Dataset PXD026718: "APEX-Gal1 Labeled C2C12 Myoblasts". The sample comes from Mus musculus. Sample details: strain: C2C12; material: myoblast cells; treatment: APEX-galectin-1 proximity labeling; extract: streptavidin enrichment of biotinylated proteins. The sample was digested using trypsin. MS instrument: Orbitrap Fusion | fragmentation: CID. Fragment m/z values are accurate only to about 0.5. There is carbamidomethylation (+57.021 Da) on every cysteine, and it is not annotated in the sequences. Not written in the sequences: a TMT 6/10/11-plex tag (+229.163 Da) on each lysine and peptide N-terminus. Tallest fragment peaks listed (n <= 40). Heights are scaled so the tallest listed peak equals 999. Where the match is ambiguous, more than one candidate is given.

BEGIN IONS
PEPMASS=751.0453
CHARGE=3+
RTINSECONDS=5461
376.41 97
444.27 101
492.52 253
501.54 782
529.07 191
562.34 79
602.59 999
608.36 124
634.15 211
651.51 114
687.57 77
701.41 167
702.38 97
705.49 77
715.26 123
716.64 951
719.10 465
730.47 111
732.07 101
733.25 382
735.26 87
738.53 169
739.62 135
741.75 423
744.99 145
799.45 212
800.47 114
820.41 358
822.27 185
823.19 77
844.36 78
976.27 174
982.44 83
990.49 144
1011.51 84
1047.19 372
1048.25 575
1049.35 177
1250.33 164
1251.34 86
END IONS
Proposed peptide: AFCPDLDSDNSGKNPR
Reliability: 99%
Lower-ranked matches: none close
PTMs: only the fixed ones | Chemical formula: C89[13C]8H153N25[15N]2O32S | Protein match: Zinc transporter ZIP6 (Slc39a6, Q8C145) | Species: Mus musculus | Precursor neutral mass: 2250.114 Da | Residues the ladder does not order: F2-C3, L6-D7, S8-D9, S11-N14, P15-R16
Assigned peaks: 444.27 (y6(2+)), 501.54 (y7(2+)), 602.59 (y9(2+)), 608.36 (b3), 687.57 (b4-H2O), 705.49 (b4), 716.64 (y11(2+)), 744.99 (parent-H2O(3+)), 820.41 (b5), 822.27 (y13(2+)), 976.27 (y15(2+)), 990.49 (b14(2+)), 1048.25 (b7), 1049.35 (b7 13C)